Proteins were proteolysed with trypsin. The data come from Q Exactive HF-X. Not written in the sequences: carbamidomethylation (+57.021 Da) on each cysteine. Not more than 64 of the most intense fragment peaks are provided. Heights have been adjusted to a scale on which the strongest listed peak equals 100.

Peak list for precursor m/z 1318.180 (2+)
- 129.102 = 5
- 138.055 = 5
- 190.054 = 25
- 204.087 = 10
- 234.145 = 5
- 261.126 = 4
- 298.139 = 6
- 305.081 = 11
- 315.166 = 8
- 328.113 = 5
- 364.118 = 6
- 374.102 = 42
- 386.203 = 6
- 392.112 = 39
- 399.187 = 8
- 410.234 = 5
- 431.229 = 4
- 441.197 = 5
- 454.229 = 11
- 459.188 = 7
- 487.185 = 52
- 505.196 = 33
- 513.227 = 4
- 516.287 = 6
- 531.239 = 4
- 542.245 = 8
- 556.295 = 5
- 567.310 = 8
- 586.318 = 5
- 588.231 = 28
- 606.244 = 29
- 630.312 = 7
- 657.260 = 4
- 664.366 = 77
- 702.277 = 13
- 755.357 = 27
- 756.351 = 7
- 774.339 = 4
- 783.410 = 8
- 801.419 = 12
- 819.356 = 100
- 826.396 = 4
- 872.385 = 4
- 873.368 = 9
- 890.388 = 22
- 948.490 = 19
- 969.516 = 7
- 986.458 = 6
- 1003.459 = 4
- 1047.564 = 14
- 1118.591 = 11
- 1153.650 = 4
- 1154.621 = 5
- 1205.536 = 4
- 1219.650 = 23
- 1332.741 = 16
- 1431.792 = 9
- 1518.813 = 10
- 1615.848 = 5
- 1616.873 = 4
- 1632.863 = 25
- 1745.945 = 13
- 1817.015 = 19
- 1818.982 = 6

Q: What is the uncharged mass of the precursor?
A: 2634.345 Da, the result of (m/z minus 1.00728) times 2.

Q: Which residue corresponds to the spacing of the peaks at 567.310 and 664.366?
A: It works out to 97.056, which fits proline (P) (residue mass 97.053).

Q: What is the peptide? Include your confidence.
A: (ac)-M(ox)DSLTNVAINSVITAVFHPIGYSK
Assignment confidence: secure
Alternatives: none close

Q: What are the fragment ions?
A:
819.356 → b7
664.366 → y6
487.185 → b4-H2O
374.102 → b3-H2O
392.112 → b3
505.196 → b4
606.244 → b5
588.231 → b5-H2O
755.357 → b7-CH4SO
1632.863 → y15
190.054 → b1
1219.650 → y11
890.388 → b8
948.490 → y8
1817.015 → y17
1332.741 → y12
1047.564 → y9
702.277 → b6-H2O
1745.945 → y16
801.419 → y7
1118.591 → y10
454.229 → y4
305.081 → b2
1518.813 → y14
873.368 → b8-NH3
1431.792 → y13
315.166 → TNV internal
542.245 → b5-CH4SO
783.410 → y7-H2O
567.310 → y5
386.203 → TNVA internal
364.118 → a3
986.458 → b9-NH3
1615.848 → y15-NH3
129.102 → y1-H2O
234.145 → y2
441.197 → b4-CH4SO
328.113 → b3-CH4SO
1003.459 → b9
826.396 → b8-CH4SO
872.385 → b8-H2O
431.229 → PIGY internal

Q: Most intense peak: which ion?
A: The ion observed at m/z 819.356 is b7. It represents the first 7 residues (MDSLTNV), charge 1+.